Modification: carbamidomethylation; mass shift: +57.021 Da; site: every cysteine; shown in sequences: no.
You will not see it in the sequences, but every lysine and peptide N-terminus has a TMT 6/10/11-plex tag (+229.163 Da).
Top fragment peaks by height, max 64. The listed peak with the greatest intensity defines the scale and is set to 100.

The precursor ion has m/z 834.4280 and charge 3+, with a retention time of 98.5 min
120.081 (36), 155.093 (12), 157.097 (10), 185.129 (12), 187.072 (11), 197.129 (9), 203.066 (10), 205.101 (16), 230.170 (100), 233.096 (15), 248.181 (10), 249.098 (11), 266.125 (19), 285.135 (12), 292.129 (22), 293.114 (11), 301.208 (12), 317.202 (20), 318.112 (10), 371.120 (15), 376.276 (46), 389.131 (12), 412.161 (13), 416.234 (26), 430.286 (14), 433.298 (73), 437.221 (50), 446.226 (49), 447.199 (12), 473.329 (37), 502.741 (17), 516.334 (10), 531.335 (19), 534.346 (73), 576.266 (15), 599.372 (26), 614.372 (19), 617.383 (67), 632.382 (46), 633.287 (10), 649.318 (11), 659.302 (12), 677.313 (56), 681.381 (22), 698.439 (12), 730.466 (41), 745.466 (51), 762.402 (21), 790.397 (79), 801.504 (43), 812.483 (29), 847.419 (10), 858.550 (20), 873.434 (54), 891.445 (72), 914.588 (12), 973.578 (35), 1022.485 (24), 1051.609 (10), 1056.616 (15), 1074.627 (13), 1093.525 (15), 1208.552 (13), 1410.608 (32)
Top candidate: ADCTITMADSDLLALM[Oxidation]TGK - 99%
Formula: C99[13C]8H183N23[15N]2O36S3; Precursor error: -0.3 ppm; Explained intensity: 56%; Bond coverage: 14 of 18; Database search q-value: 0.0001; Species: Mus musculus; Neutral mass: 2500.262 Da
Explained peaks: 230.17 tag ion, 790.40 b5, 433.30 y2, 534.35 y3, 891.45 b6, 617.38 y4-CH4SO, 677.31 b4, 873.43 b6-H2O, 376.28 y1, 801.50 y6-CH4SO, 730.47 y5-CH4SO, 1410.61 b11, 416.23 b2, 1022.49 b7, 681.38 y4, 762.40 a5, 576.27 b3, 1093.53 b8, 1208.55 b9, 389.13 ADSD internal, 301.21 b1, 659.30 b4-H2O, 914.59 y7-CH4SO, 649.32 a4, 318.11 MAD internal, 516.33 y3-H2O

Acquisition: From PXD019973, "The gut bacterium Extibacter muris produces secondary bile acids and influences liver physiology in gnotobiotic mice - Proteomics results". Sample species: Mus musculus. Sample details: material: liver. Protein digestion was performed with trypsin. Instrument | Q Exactive HF.